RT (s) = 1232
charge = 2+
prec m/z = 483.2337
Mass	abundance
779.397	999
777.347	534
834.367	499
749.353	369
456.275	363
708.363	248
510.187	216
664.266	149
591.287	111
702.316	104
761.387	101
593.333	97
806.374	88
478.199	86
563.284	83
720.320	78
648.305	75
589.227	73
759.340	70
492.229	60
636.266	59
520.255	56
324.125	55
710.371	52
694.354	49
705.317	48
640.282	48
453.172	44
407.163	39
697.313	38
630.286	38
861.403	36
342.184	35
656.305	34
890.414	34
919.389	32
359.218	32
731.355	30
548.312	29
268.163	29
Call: GEADHPGIGL [0.99]
Mods: none
Monoisotopic mass: 964.4614 Da
Precursor error: -8.9 ppm
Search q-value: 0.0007
Source protein: Carnosine synthase 1 (CARNS1, A5YM72)
Species: Homo sapiens
Neutral mass: 964.453 Da
Residues whose order the peaks leave open: G1-E2
Labelled peaks: 268.163 internal-PGI | 324.125 internal-ADH | 359.218 y(4) | 407.163 internal-DHPG | 453.172 internal-EADH | 456.275 y(5) | 510.187 b(5) | 589.227 b(6)-18 | 593.333 y(6) | 636.266 a(7) | 664.266 b(7) | 708.363 y(7) | 749.353 a(8) | 759.340 b(8)-18 | 761.387 y(8)-18 | 777.347 b(8) | 779.397 y(8) | 806.374 a(9) | 834.367 b(9) | 890.414 y(9)-18

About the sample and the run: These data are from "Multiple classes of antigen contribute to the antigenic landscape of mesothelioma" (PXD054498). Sample origin: Homo sapiens. Protease treatment was omitted before the peptides were measured. Instrument used: Bruker Daltonics timsTOF series.